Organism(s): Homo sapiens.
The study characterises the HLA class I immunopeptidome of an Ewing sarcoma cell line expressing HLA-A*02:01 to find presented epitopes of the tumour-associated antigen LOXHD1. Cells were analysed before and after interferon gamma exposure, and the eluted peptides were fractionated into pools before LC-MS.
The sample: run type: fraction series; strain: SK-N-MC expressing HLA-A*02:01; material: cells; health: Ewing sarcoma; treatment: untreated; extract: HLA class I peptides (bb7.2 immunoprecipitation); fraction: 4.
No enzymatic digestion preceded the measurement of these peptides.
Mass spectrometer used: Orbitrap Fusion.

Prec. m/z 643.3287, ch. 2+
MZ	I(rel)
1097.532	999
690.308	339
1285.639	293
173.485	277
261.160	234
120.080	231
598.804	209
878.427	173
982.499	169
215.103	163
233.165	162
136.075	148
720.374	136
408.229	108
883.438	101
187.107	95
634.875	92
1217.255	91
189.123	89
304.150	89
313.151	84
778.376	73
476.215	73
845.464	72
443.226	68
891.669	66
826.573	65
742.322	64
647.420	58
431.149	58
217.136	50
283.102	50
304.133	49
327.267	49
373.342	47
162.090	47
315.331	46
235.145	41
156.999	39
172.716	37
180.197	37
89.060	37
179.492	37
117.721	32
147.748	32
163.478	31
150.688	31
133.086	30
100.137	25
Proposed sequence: FLFPSQYVDVA
Est. probability: 0.99
Molecular formula: C63H88N12O17; Theoretical neutral mass: 1284.6390 Da; Error: +3.0 ppm; Backbone bonds with an ion: 6 of 10; From protein: Protein transport protein Sec24D (SEC24D, O94855); Protein positions: 635-645; Order not shown by the fragments: F1-L2, P4-Q6, V10-A11
Ions assigned: 120.080 -> immonium F, 136.075 -> immonium Y, 187.107 -> int(VD-CO), 189.123 -> y2, 215.103 -> int(VD), 233.165 -> a2, 261.160 -> b2, 304.150 -> y3, 313.151 -> int(PSQ), 408.229 -> b3, 476.215 -> int(PSQY), 690.308 -> int(PSQYVD), 720.374 -> b6, 878.427 -> y8, 883.438 -> b7, 982.499 -> b8, 1097.532 -> b9